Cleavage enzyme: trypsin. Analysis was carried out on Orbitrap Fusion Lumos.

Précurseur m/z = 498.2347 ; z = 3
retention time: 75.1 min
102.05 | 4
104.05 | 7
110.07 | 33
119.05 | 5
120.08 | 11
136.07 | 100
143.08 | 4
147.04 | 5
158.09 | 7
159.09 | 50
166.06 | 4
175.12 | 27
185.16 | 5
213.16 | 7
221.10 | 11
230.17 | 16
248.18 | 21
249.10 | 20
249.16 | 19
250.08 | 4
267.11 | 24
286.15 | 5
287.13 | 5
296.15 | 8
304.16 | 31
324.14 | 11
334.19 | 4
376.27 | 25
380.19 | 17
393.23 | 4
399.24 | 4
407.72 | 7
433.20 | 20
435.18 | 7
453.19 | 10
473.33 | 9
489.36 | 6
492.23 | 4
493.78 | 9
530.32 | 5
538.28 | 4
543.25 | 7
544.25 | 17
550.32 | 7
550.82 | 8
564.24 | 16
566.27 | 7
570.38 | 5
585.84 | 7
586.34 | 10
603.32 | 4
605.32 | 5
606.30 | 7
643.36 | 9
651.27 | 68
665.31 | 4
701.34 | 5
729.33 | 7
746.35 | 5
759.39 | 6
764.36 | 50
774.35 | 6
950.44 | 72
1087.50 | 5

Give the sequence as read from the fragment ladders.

The precursor, m/z 498.2347 with charge state 3+, has neutral mass 1491.682 Da.

Beginning at water plus a proton (19.018), read the y ions from the C-terminus:
y1 175.12: +156.10 = R
y2 304.16: +129.04 = E
y3 433.20: +129.04 = E
y4 564.24: +131.04 = M
y5 651.27: +87.03 = S
y6 764.36: +113.09 = L/I
y7 950.44: +186.08 = W
y8 1087.50: +137.06 = H
From the last y ion up to MH+: 405.19 = residues not identified by this step

b series | from N-terminus | start H+ (1.007):
b? 543.25: +542.24 = residues not identified by this step
b? 729.33: +186.08 = W

So far the sequence reads [gap 405.19]HWLSMEER, with masses in place of the unread parts. L is written for L/I.

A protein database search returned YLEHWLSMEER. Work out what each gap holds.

405.19 = YLE (calculated 405.190)
Whole peptide: calculated 1491.682 Da, measured 1491.682.

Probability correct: 99%
Assignments: Imm-E (102.05) | Imm-M (104.05) | Imm-H (110.07) | Imm-Y (136.07) | y1-NH3 (158.09) | Imm-W (159.09) | y1 (175.12) | EH-H2O internal (249.10) | a2 (249.16) | EH internal (267.11) | y2-H2O (286.15) | y2-NH3 (287.13) | HW-CO internal (296.15) | y2 (304.16) | HW internal (324.14) | LEH internal (380.19) | y3 (433.20) | EHW-H2O internal (435.18) | EHW internal (453.19) | p-H2O^3 (492.23) | b4 (543.25) | y8^2 (544.25) | y4 (564.24) | LEHW internal (566.27) | y5 (651.27) | y10^2 (665.31) | a5 (701.34) | b5 (729.33) | y6-H2O (746.35) | y6 (764.36) | y7 (950.44) | y8 (1087.50)